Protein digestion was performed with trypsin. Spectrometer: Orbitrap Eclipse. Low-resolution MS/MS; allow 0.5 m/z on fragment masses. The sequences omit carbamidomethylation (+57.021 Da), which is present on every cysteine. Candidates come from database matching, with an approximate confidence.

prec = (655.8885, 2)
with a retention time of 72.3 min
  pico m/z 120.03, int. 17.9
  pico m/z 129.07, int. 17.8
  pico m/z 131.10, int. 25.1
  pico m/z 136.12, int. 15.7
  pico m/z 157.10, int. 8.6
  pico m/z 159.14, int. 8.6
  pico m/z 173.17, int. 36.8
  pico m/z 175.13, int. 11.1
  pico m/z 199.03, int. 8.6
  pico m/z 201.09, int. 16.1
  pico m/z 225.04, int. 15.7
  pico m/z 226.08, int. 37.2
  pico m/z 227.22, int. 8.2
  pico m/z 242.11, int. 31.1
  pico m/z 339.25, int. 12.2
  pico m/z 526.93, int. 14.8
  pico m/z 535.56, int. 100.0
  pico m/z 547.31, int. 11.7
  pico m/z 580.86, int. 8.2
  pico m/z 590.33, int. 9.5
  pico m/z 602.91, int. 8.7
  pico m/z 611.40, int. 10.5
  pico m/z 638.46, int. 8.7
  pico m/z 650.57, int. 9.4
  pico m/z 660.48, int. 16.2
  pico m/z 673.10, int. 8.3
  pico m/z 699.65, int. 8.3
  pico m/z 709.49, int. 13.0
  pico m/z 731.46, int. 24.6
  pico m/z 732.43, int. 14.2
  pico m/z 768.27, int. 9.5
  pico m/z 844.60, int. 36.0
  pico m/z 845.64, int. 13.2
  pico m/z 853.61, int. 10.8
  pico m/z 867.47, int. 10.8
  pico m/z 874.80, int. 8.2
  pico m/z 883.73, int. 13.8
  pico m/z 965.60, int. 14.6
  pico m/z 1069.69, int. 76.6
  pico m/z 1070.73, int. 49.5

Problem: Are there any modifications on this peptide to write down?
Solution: No modification to report.

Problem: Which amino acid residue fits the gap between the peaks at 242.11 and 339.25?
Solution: A residue mass of 97.05, that of proline (P), matches the observed gap of 97.14.

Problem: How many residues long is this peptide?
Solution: 12 amino acid residues.

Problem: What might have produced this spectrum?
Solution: LQPQLALADLTK
Confidence in the match: almost certain, 99%

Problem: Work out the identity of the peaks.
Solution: 129.07 (y(1)-H2O+), 242.11 (b(2)+), 339.25 (b(3)+), 535.56 (y(10)++), 547.31 (y(5)+), 660.48 (y(6)+), 731.46 (y(7)+), 732.43 (y(7)+ 13C), 844.60 (y(8)+), 845.64 (y(8)+ 13C), 1069.69 (y(10)+), 1070.73 (y(10)+ 13C)

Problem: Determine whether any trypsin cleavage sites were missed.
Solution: None.

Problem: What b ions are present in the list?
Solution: b2 and b3.

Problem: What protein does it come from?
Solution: RAP domain-containing protein (TGME49_213420, S8FC14), residues 464 to 475.

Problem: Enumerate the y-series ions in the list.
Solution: y5, y6, y7, y8 and y10.